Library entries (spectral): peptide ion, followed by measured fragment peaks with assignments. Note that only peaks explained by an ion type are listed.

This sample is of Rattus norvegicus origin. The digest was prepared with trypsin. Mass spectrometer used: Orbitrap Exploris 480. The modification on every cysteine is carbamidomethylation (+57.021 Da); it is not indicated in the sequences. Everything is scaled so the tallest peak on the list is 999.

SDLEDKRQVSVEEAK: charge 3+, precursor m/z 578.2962
129.102	999	y1-H2O
147.113	612	y1
159.113	59	internal VS-CO
173.092	112	internal EA-CO
175.071	300	a2
183.076	100	internal EA-H2O
187.108	65	internal VS
201.087	78	internal EA
203.066	418	b2
215.139	92	internal LE-CO
218.150	635	y2
229.118	84	internal DL
243.134	85	internal LE
259.093	81	internal EE
316.150	141	b3
347.193	120	y3
358.161	72	internal DLE
445.192	59	b4
476.234	94	y4
510.942	300	y13+++
549.284	138	y14+++
572.291	92	p-H2O+++
575.302	56	y5
662.335	167	y6
827.391	96	b7-NH3
955.448	95	b8-NH3
972.472	46	b8
1043.543	99	a9
1045.565	71	y9
1071.544	195	b9
1173.660	545	y10
1288.687	346	y11
1386.689	96	b12
1417.729	619	y12
1515.727	143	b13
1530.813	466	y13
1645.839	174	y14
Chance of being right: 99%

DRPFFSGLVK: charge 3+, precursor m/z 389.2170
120.081	999	Imm-F
143.118	32	internal GL-CO
145.061	28	internal SG
147.113	179	y1
171.113	29	internal GL
246.181	124	y2
255.109	105	b2-NH3
258.145	147	internal SGL
272.135	94	b2
274.119	20	internal FSG-H2O
292.129	13	internal FSG
357.213	14	internal SGLV
359.265	50	y3
369.188	41	b3
401.230	30	internal RPF
416.286	106	y4
488.261	343	a4
503.319	208	y5
516.256	375	b4
635.329	101	a5
650.387	24	y6
663.325	73	b5
807.378	12	b7
Chance of being right: 99%